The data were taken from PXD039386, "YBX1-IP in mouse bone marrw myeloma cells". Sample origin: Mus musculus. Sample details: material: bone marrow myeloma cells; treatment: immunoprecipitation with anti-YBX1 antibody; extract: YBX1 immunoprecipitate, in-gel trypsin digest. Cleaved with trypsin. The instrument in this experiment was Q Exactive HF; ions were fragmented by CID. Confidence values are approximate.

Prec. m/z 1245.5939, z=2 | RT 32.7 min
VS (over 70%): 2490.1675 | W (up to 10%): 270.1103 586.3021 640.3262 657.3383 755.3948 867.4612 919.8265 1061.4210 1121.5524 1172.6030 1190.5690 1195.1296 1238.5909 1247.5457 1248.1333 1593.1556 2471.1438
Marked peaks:
mz,ion
586.3021,b5
657.3383,b6
867.4612,b8
1061.4210,y8
2490.1675,parent
Top hit: IHFSTAPIQVFSTYSNEDYDR, probability 60%